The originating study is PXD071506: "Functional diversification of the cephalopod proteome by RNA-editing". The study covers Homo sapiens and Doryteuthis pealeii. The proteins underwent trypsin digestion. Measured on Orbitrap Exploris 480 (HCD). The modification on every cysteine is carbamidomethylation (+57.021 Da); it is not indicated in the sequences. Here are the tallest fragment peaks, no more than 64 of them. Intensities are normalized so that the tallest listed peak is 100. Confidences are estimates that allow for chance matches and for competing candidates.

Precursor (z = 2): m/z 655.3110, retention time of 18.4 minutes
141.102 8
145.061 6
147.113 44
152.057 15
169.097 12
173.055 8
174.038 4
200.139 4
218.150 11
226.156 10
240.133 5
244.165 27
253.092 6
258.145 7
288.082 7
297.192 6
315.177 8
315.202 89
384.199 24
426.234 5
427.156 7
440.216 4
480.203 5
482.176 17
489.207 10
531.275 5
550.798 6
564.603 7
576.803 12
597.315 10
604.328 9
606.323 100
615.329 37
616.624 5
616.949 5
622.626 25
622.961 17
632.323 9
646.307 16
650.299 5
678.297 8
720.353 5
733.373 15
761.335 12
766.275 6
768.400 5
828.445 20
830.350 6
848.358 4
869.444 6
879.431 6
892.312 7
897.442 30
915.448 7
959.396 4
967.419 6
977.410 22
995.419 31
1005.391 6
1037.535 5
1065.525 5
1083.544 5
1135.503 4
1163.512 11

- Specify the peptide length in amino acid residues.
  12 residues in total.

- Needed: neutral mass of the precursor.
  1308.607 Da, obtained as 2 × (m/z − 1.00728).

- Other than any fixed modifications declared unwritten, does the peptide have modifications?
  Yes, list phosphorylation on S4.

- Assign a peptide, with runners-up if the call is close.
  SARS[+79.9663]PVTSEPAK (almost certain)

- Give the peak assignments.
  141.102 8 internal-PA-28
145.061 6 ?
147.113 44 y1
152.057 15 ?
169.097 12 internal-PA
173.055 8 ?
174.038 4 ?
200.139 4 y2-18
218.150 11 y2
226.156 10 ?
240.133 5 ?
244.165 27 ?
253.092 6 ?
258.145 7 ?
288.082 7 ?
297.192 6 y3-18
315.177 8 b3
315.202 89 y3
384.199 24 b4-98
426.234 5 y4-18
427.156 7 ?
440.216 4 ?
480.203 5 ?
482.176 17 b4
489.207 10 b9-18^2+
531.275 5 y5
550.798 6 ?
564.603 7 ?
576.803 12 ?
597.315 10 ?
604.328 9 ?
606.323 100 p-98^2+
615.329 37 ?
616.624 5 ?
616.949 5 ?
622.626 25 ?
622.961 17 ?
632.323 9 y6
646.307 16 p-18^2+
650.299 5 a6
678.297 8 b6
720.353 5 ?
733.373 15 ?
761.335 12 b7-18
766.275 6 ?
768.400 5 b8-98
828.445 20 y8
830.350 6 ?
848.358 4 b8-18
869.444 6 ?
879.431 6 ?
892.312 7 ?
897.442 30 b9-98
915.448 7 ?
959.396 4 ?
967.419 6 a9
977.410 22 b9-18
995.419 31 b9
1005.391 6 ?
1037.535 5 ?
1065.525 5 b11-98
1083.544 5 ?
1135.503 4 ?
1163.512 11 b11

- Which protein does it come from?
  Neurofilament protein (NF220, Q25388, Doryteuthis pealeii), residues 948 to 959.